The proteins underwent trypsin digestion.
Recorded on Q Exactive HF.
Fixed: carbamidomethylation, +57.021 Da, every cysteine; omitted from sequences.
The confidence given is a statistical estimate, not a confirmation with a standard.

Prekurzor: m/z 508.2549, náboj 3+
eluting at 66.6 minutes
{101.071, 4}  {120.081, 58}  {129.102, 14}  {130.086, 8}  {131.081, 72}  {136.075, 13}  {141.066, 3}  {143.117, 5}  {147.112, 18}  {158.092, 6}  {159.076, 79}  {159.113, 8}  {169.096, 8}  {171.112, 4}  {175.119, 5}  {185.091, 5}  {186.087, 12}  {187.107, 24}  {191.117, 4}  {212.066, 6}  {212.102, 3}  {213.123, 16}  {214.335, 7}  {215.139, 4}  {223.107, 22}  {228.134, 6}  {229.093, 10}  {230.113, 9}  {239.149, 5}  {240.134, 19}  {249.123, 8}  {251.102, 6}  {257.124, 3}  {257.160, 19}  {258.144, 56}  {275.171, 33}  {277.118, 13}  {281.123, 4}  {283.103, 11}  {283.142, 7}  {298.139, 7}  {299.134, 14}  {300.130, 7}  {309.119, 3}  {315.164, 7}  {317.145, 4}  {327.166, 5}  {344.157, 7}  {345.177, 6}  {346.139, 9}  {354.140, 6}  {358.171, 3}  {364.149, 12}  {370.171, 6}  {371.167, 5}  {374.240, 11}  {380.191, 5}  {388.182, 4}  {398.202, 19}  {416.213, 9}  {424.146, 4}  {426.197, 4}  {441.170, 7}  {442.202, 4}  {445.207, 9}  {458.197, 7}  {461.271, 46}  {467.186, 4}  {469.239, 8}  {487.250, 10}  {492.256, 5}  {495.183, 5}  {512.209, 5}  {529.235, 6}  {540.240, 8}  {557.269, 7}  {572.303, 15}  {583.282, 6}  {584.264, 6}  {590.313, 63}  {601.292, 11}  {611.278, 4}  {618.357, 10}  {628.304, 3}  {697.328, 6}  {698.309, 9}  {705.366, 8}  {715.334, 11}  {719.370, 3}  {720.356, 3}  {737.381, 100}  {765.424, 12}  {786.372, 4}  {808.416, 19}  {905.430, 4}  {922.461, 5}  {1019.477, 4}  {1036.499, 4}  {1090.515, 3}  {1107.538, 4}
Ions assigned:
| m/z | ion |
|---|---|
| 147.112 | y1 +K |
| 275.171 | y2 +Q |
| 374.240 | y3 +V |
| 461.271 | y4 +S |
| 590.313 | y5 +E |
| 737.381 | y6 +F |
| 808.416 | y7 +A |
| 922.461 | y8 +N |
| 1036.499 | y9 +N |
| 1107.538 | y10 +A |
| 159.076 | b2 +SA |
| 258.144 | b3 +V |
| 345.177 | b4 +S |
| 416.213 | b5 +A |
| 487.250 | b6 +A |
| 601.292 | b7 +N |
| 715.334 | b8 +N |
| 786.372 | b9 +A |
| 129.102 | y1-H2O |
| 130.086 | y1-NH3 |
| 257.160 | y2-H2O |
| 572.303 | y5-H2O |
| 719.370 | y6-H2O |
| 720.356 | y6-NH3 |
| 905.430 | y8-NH3 |
| 1019.477 | y9-NH3 |
| 1090.515 | y10-NH3 |
| 141.066 | b2-H2O |
| 240.134 | b3-H2O |
| 327.166 | b4-H2O |
| 398.202 | b5-H2O |
| 469.239 | b6-H2O |
| 583.282 | b7-H2O |
| 584.264 | b7-NH3 |
| 697.328 | b8-H2O |
| 698.309 | b8-NH3 |
| 131.081 | a2 |
| 143.117 | int AV-CO |
| 158.092 | int AN-CO |
| 159.113 | int VS-CO |
| 169.096 | int VS-H2O |
| 171.112 | int AV |
| 186.087 | int AN |
| 187.107 | int VS |
| 212.102 | int SAA-H2O |
| 228.134 | int VQ |
| 229.093 | int NN |
| 230.113 | int SAA |
| 249.123 | int FE-CO |
| 257.124 | int AAN |
| 277.118 | int FE |
| 300.130 | int ANN |
| 315.164 | int SVQ |
| 344.157 | int SAAN |
| 346.139 | int FES-H2O |
| 364.149 | int FES |
| 371.167 | int AANN |
| 101.071 | imm. Q |
| 120.081 | imm. F |
Match: SAVSAANNAFESVQK
Conf.: secure, 99%
Also possible: none
Calculated mass: 1521.7423 Da
Intensity explained: 77%
Backbone bonds with an ion: 13 of 14
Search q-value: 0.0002
Precursor neutral mass: 1521.743 Da
Order not shown by the fragments: S1-A2